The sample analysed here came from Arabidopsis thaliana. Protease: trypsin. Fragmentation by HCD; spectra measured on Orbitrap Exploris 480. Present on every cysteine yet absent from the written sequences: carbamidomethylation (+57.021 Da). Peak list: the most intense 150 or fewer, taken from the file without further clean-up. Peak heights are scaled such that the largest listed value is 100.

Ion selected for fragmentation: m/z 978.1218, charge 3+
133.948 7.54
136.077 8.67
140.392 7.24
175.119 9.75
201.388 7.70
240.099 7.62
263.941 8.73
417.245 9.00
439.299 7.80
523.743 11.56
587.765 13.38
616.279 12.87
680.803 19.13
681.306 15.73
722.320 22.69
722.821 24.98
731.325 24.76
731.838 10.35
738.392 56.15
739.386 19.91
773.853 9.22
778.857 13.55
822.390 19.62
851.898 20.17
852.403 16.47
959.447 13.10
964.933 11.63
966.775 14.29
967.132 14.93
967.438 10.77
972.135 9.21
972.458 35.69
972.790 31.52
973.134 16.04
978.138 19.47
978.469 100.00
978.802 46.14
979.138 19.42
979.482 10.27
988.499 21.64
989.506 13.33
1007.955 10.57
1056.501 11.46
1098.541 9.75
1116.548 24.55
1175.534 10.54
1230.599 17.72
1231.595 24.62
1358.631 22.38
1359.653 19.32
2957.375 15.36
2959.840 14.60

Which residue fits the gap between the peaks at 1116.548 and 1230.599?
The peaks are 114.051 apart, matching asparagine (N) with residue mass 114.043.

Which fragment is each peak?
175.119: y(1) +R, 417.245: y(3) +LE, 738.392: y(6) +PHS, 988.499: y(8) +SY, 1116.548: y(10) +GA, 1230.599: y(11) +N, 1358.631: y(12) +Q, 822.390: b(7), 959.447: b(8) +H, 523.743: b(9)(2+) +S, 587.765: b(10)(2+) +Q, 616.279: b(11)(2+) +G, 680.803: b(12)(2+) +E, 731.325: b(13)(2+) +T, 851.898: b(15)(2+) +LQ, 1098.541: y(10)-18, 722.320: b(13)-18(2+), 722.821: b(13)-17(2+), 778.857: b(14)-18(2+), 1007.955: b(19)-17(2+), 972.135: precursor-18(3+), 972.458: precursor-17(3+), 136.077: imm Y, 681.306: b(12)(2+) M+1, 852.403: b(15)(2+) M+1, 972.790: precursor-17(3+) M+1, 989.506: y(8) M+1, 1231.595: y(11) M+1

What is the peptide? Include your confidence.
  SRGTEQYHSQGETLQNGASYPHSLER (prob. 0.99)